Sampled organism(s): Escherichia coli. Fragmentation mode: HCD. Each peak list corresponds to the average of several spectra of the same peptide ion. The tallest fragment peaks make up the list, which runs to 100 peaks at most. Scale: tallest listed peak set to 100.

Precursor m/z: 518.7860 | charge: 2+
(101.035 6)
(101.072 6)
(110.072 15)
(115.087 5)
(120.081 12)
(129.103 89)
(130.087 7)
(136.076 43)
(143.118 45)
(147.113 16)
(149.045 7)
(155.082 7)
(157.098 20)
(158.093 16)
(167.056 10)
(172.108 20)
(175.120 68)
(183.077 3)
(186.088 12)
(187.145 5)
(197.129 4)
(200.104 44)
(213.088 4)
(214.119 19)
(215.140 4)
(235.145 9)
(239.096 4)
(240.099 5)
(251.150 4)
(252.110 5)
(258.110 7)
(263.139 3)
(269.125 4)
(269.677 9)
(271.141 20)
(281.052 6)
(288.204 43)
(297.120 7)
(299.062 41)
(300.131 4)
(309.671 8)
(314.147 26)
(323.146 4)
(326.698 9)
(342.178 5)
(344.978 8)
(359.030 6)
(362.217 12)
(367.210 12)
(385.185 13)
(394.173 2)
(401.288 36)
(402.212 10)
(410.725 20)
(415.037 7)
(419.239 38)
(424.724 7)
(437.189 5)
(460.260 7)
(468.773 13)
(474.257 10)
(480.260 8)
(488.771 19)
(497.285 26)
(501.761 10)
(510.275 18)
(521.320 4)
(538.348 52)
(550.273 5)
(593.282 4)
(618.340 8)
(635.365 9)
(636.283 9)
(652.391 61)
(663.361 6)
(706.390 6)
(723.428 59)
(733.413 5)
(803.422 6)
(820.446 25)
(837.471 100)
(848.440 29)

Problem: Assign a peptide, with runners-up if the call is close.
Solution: [Carbamyl]-GVNANHIIR
Conf.: secure

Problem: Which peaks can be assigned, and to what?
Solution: y7 837.471 | y1 175.120 | y5 652.391 | y6 723.428 | y4 538.348 | b2 200.104 | y2 288.204 | y7^2 419.239 | y3 401.288 | b3 314.147 | y7-17 820.446 | a2 172.108 | y7-17^2 410.725 | int(VN) 214.119 | precursor-17^2 510.275 | y1-17 158.093 | immonium H 110.072 | y8^2 468.773 | b4 385.185 | y6^2 362.217 | int(NA) 186.088 | b6 636.283 | y4^2 269.677 | y5^2 326.698 | y5-17 635.365 | y8-17^2 460.260 | b3-17 297.120 | b1 101.035 | int(NANH) 437.189 | int(NH) 252.110 | int(HI) 251.150 | int(NAN) 300.131 | y4-17 521.320 | int(ANH) 323.146

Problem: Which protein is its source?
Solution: Glycerol kinase (glpK, P0A6F3), residues 371 to 379.